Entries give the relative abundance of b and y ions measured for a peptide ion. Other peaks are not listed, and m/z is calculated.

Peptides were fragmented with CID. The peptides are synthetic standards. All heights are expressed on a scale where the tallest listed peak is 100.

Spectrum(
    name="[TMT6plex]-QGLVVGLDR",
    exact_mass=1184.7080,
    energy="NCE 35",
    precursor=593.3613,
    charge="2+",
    data=[(175.119,20,"y1"),(230.629,21,"y4++"),(290.146,2,"y2"),(358.229,31,"b1"),(386.240,4,"y7++"),(403.230,2,"y3"),(414.751,1,"y8++"),(415.250,18,"b2"),(460.251,14,"y4"),(528.334,48,"b3"),(559.320,17,"y5"),(627.403,79,"b4"),(658.388,21,"y6"),(726.471,54,"b5"),(771.472,10,"y7"),(783.493,35,"b6"),(828.494,64,"y8"),(896.577,19,"b7"),(1011.604,100,"b8")]
)

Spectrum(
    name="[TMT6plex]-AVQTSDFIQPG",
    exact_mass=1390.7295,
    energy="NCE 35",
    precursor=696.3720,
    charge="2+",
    data=[(301.207,6,"b1"),(400.276,27,"b2"),(414.235,2,"y4"),(528.334,5,"b3"),(561.303,4,"y5"),(629.382,3,"b4"),(676.330,3,"y6"),(716.414,1,"b5"),(831.441,8,"b6"),(864.410,1,"y8"),(978.509,21,"b7"),(992.468,14,"y9"),(1091.537,20,"y10"),(1219.652,100,"b9")]
)

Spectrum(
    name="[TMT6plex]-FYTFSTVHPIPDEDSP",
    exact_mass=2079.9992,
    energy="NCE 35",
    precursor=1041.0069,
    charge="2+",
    data=[(377.239,3,"b1"),(447.172,2,"y4"),(540.302,28,"b2"),(603.786,1,"y11++"),(606.816,13,"b8++"),(641.350,16,"b3"),(647.302,2,"y12++"),(655.343,7,"b9++"),(659.252,37,"y6"),(711.885,34,"b10++"),(720.836,6,"y13++"),(760.411,3,"b11++"),(771.360,4,"y14++"),(772.336,5,"y7"),(788.418,13,"b4"),(817.924,23,"b12++"),(869.389,78,"y8"),(875.450,22,"b5"),(882.446,50,"b13++"),(939.959,59,"b14++"),(976.498,43,"b6"),(983.475,100,"b15++"),(1006.448,28,"y9"),(1075.566,43,"b7"),(1105.516,1,"y10"),(1206.564,5,"y11"),(1212.625,65,"b8"),(1293.596,8,"y12"),(1309.678,9,"b9"),(1422.762,39,"b10"),(1440.664,2,"y13"),(1519.815,3,"b11"),(1634.842,3,"b12")]
)

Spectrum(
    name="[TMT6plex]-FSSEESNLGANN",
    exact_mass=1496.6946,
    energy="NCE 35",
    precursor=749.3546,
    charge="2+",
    data=[(247.104,14,"y2"),(318.141,5,"y3"),(375.162,28,"y4"),(377.239,8,"b1"),(464.271,3,"b2"),(488.246,27,"y5"),(551.303,3,"b3"),(602.289,16,"y6"),(680.345,12,"b4"),(689.321,14,"y7"),(809.388,22,"b5"),(818.364,5,"y8"),(896.420,16,"b6"),(947.406,3,"y9"),(1010.463,42,"b7"),(1034.438,3,"y10"),(1121.471,3,"y11"),(1123.547,100,"b8"),(1180.568,17,"b9"),(1251.605,50,"b10")]
)

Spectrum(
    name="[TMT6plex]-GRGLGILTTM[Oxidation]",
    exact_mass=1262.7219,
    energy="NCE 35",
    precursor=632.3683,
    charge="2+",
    data=[(267.101,15,"y2"),(287.192,1,"b1"),(335.714,3,"b5++"),(368.149,7,"y3"),(392.256,12,"b6++"),(443.293,9,"b2"),(448.798,32,"b7++"),(481.233,11,"y4"),(499.321,52,"b8++"),(500.314,4,"b3"),(549.845,100,"b9++"),(594.317,2,"y5"),(613.398,10,"b4"),(651.338,2,"y6"),(670.420,5,"b5"),(764.422,2,"y7"),(783.504,29,"b6"),(821.444,5,"y8"),(896.588,43,"b7"),(997.636,22,"b8"),(1098.683,12,"b9")]
)

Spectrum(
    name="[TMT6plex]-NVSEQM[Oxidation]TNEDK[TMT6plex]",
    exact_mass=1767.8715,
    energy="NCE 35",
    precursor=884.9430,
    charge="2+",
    data=[(344.213,20,"b1"),(376.276,100,"y1"),(443.282,40,"b2"),(491.303,20,"y2"),(659.356,40,"b4"),(787.415,40,"b5"),(835.436,40,"y5"),(1326.604,20,"y9"),(1393.610,80,"b10")]
)

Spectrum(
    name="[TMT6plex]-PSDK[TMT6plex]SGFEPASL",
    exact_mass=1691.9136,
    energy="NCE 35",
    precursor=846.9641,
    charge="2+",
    data=[(387.224,5,"y4"),(414.255,2,"b2"),(515.800,4,"b6++"),(516.266,2,"y5"),(529.282,32,"b3"),(589.335,19,"b7++"),(640.340,15,"y10++"),(653.856,100,"b8++"),(702.382,25,"b9++"),(737.901,34,"b10++"),(781.417,24,"b11++"),(807.388,1,"y8"),(886.540,2,"b4"),(973.572,2,"b5"),(1030.593,2,"b6"),(1164.646,25,"y9"),(1177.662,6,"b7"),(1279.673,2,"y10"),(1306.704,23,"b8")]
)

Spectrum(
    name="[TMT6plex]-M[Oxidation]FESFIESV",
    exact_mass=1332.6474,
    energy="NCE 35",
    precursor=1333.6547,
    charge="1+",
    data=[(524.274,3,"b2"),(653.317,15,"b3"),(740.349,12,"b4"),(887.417,41,"b5"),(957.456,1,"y8"),(1000.501,64,"b6"),(1129.544,100,"b7"),(1216.576,58,"b8")]
)

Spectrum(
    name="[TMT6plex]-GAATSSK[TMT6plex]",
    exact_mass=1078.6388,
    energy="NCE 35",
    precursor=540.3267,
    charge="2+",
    data=[(287.192,28,"b1"),(358.229,50,"b2"),(376.276,39,"y1"),(397.234,3,"y6++"),(429.266,57,"b3"),(463.308,46,"y2"),(530.314,68,"b4"),(550.340,46,"y3"),(617.346,24,"b5"),(651.387,76,"y4"),(704.378,23,"b6"),(722.425,100,"y5"),(793.462,28,"y6")]
)

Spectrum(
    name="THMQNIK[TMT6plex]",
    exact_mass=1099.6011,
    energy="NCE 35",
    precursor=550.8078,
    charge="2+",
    data=[(239.114,52,"b2"),(249.610,2,"b4++"),(363.174,1,"b6++"),(366.234,3,"y4++"),(370.154,37,"b3"),(376.276,81,"y1"),(431.755,8,"y5++"),(489.360,26,"y2"),(498.213,28,"b4"),(500.284,26,"y6++"),(603.403,43,"y3"),(612.256,5,"b5"),(725.340,35,"b6"),(731.461,63,"y4"),(862.502,100,"y5")]
)

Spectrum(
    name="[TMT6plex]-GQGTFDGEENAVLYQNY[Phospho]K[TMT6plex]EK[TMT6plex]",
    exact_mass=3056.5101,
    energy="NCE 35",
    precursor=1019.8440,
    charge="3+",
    data=[(376.276,26,"y1"),(415.250,8,"b2"),(431.792,4,"y3++"),(472.272,7,"b3"),(505.318,8,"y2"),(553.307,3,"y4++"),(573.319,16,"b4"),(610.328,9,"y5++"),(674.357,4,"y6++"),(720.388,13,"b5"),(755.889,19,"y7++"),(812.431,35,"y8++"),(835.415,100,"b6"),(861.965,14,"y9++"),(862.576,16,"y3"),(892.436,13,"b7"),(897.484,15,"y10++"),(954.505,22,"y11++"),(1021.479,4,"b8"),(1083.548,5,"y13++"),(1105.606,12,"y4"),(1112.059,52,"y14++"),(1150.521,16,"b9"),(1169.572,9,"y15++"),(1219.649,12,"y5"),(1264.564,12,"b10"),(1277.107,10,"b18++"),(1293.630,4,"y17++"),(1322.141,6,"y18++"),(1335.601,17,"b11"),(1341.628,13,"b19++"),(1347.707,6,"y6"),(1386.170,2,"y19++"),(1434.670,25,"b12"),(1510.771,11,"y7"),(1547.754,13,"b13"),(1623.855,7,"y8"),(1710.817,5,"b14"),(1722.923,3,"y9"),(1838.876,6,"b15")]
)

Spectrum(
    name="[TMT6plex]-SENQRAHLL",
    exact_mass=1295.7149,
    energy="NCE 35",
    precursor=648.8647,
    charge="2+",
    data=[(317.202,3,"b1"),(382.245,3,"y3"),(422.727,7,"b5++"),(446.245,12,"b2"),(453.282,3,"y4"),(458.246,5,"b6++"),(490.767,2,"y8++"),(526.775,56,"b7++"),(560.288,15,"b3"),(583.317,100,"b8++"),(609.383,9,"y5"),(688.346,4,"b4"),(737.442,2,"y6"),(844.447,7,"b5"),(851.485,14,"y7"),(915.485,3,"b6"),(980.527,6,"y8"),(1052.543,2,"b7")]
)

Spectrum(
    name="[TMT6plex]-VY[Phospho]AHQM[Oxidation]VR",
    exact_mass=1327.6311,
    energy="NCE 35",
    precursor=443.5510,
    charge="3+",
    data=[(175.119,20,"y1"),(211.115,1,"y3++"),(274.187,10,"y2"),(275.144,5,"y4++"),(329.239,9,"b1"),(343.674,27,"y5++"),(379.192,4,"y6++"),(390.686,100,"b4++"),(421.223,38,"y3"),(454.715,27,"b5++"),(500.707,5,"y7++"),(528.233,37,"b6++"),(549.281,58,"y4"),(572.268,5,"b2"),(577.767,34,"b7++"),(643.305,16,"b3"),(686.340,4,"y5"),(757.377,1,"y6"),(780.364,13,"b4"),(908.423,1,"b5")]
)